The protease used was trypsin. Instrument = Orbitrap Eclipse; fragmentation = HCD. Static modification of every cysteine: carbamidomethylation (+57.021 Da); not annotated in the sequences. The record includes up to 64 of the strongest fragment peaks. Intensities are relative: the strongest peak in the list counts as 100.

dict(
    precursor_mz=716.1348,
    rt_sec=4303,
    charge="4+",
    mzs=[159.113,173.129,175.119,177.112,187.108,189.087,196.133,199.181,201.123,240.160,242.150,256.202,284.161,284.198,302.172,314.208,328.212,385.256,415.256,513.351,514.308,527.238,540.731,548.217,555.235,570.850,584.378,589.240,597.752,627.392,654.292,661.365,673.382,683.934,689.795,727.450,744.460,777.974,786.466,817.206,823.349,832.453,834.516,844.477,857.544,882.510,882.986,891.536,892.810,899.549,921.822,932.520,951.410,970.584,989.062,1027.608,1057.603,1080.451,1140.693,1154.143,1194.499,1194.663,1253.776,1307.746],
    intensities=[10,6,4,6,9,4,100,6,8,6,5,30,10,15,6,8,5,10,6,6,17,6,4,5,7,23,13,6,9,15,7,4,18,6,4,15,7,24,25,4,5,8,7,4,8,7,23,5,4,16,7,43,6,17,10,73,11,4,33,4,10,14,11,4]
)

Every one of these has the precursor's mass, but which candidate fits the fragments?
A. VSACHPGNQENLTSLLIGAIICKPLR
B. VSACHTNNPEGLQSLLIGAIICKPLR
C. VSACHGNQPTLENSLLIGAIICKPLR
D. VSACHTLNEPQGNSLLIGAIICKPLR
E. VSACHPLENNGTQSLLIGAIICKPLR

VSACHPGNQENLTSLLIGAIICKPLR, option A.

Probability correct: 99%
Annotation: {"a2": 159.113, "internal SL-CO": 173.129, "y1": 175.119, "b2": 187.108, "internal TS": 189.087, "internal SL": 201.123, "internal IGA": 242.150, "internal LTS-H2O": 284.161, "internal LIG": 284.198, "internal LTS": 302.172, "internal SLL": 314.208, "y3": 385.256, "internal LTSL": 415.256, "y4": 513.351, "y9^2": 514.308, "a5": 527.238, "b10^2": 540.731, "b5": 555.235, "y10^2": 570.850, "b11-NH3^2": 589.240, "b11^2": 597.752, "y11^2": 627.392, "b12^2": 654.292, "y5": 673.382, "y12^2": 683.934, "y13^2": 727.450, "y14^2": 777.974, "y6": 786.466, "b8": 823.349, "y15^2": 834.516, "y16^2": 891.536, "y7": 899.549, "b9": 951.410, "y8": 970.584, "y9": 1027.608, "b10": 1080.451, "y10": 1140.693, "y21^2": 1154.143, "b11": 1194.499, "y11": 1253.776}